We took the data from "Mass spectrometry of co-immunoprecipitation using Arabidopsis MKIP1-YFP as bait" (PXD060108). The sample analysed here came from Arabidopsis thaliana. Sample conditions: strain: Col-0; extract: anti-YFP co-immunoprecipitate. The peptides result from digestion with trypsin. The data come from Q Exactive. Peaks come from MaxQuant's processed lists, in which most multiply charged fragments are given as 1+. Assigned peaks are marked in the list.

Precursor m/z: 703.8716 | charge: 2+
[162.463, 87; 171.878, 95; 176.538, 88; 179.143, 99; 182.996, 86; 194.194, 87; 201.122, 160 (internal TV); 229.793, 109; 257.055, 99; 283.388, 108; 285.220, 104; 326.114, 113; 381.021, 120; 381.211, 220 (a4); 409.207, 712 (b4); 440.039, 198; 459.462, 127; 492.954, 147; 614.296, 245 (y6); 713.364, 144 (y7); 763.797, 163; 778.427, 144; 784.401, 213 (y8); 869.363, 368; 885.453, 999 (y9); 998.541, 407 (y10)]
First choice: [Gln->pyro-Glu]-QPTVLTAVTSGGHR - 0.90
PTMs: cyclisation to pyroglutamate on the N-terminus
Molecular formula: C60H99N19O20
Theoretical neutral mass: 1405.7314 Da
Mass error: -1.9 ppm
Explained intensity: 57%
Observed mass: 1405.729 Da